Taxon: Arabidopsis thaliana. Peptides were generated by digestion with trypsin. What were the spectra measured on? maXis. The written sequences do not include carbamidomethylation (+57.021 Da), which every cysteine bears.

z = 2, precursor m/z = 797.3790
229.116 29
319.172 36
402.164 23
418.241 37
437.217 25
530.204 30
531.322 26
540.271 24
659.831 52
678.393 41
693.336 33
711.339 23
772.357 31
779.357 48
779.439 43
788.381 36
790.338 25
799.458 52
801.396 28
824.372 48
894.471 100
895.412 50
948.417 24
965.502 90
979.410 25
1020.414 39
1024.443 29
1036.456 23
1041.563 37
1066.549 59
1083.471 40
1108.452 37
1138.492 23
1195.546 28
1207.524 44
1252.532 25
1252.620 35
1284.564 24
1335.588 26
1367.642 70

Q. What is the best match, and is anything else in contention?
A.
1. ELVNNEAMAANFDR - 90%

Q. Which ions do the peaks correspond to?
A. 437.217 y(3) +FDR, 693.336 y(6) +AAN, 824.372 y(7) +M, 895.412 y(8) +A, 1024.443 y(9) +E, 1138.492 y(10) +N, 1252.532 y(11) +N

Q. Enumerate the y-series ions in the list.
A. y3, y6, y7, y8, y9, y10 and y11.

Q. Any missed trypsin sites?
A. None.

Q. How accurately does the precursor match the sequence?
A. Theory gives m/z 797.3699; the error is then +11.4 ppm.